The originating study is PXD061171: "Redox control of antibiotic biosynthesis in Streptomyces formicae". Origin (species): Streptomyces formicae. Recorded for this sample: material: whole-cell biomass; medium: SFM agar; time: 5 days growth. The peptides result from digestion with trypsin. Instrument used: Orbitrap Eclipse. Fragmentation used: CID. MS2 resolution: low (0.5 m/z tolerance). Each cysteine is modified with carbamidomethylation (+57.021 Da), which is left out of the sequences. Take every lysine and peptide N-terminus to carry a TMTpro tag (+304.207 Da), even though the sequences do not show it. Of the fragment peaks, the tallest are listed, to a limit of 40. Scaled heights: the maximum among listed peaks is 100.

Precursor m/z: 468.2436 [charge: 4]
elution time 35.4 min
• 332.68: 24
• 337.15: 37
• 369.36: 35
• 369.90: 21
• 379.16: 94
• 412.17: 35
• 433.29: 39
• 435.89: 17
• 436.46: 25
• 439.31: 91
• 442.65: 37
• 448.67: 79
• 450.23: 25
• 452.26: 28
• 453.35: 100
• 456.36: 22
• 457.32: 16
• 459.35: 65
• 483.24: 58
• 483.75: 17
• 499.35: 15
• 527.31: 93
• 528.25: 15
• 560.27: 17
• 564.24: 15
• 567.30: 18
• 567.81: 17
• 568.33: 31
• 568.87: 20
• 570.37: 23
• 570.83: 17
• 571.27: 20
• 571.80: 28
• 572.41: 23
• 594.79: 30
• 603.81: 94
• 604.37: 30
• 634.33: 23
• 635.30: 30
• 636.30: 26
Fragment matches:
m/z 527.31: y5
m/z 453.35: y9++
m/z 483.24: b5++
m/z 603.81: b8++ +PGS
m/z 433.29: a1
m/z 528.25: y5 M+1
Putative peptide: RPDYEPGSHGPTPR [fairly high, 90%]
PTMs: only the fixed ones; Formula: C75[13C]7H125N23[15N]2O25; Monoisotopic mass: 1868.9454 Da; Explained intensity: 28%; Backbone bonds with an ion: 3 of 13; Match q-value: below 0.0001; Order not fixed by the main ion series: R1-E5, P6-S8, G10-R14